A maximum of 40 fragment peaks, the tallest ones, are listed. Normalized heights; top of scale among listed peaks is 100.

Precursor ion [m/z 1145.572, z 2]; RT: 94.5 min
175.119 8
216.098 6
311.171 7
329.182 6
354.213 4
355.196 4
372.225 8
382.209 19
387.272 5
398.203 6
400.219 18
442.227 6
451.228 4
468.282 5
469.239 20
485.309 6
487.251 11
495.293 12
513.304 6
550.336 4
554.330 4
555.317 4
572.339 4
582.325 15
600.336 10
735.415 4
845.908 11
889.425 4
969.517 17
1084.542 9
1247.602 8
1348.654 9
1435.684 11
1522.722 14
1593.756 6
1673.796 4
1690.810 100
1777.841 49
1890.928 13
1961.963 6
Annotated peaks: 175.119 y1 | 216.098 b3 | 311.171 b4-H2O | 329.182 b4 | 372.225 a5 | 382.209 b5-H2O | 387.272 y3 | 400.219 b5 | 485.309 a6 | 495.293 b6-H2O | 513.304 b6 | 550.336 y4 | 572.339 a7 | 582.325 b7-H2O | 600.336 b7 | 735.415 y6 | 845.908 y15++ | 889.425 y16++ | 969.517 y8 | 1084.542 y9 | 1247.602 y10 | 1348.654 y11 | 1435.684 y12 | 1522.722 y13 | 1593.756 y14 | 1673.796 y15-NH3 | 1690.810 y15 | 1777.841 y16 | 1890.928 y17 | 1961.963 y18
Peptide: GGTLALSPASSTYDSFNAYVLR
Confidence in the match: 99%
Lower-ranked matches: n/a
PTMs: none
Chemical formula: C102H156N26O34
Share of listed intensity explained: 85%
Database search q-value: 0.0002
Residues the ladder does not order: G1-T3, S15-F16, N17-A18, V20-L21

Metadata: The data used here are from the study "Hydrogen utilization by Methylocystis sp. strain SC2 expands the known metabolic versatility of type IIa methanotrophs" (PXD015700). organism=Methylocystis hydrogenophila. Conditions of this sample: strain: SC2; material: cells. The protease here was trypsin. Mass spectrometer used: Q Exactive.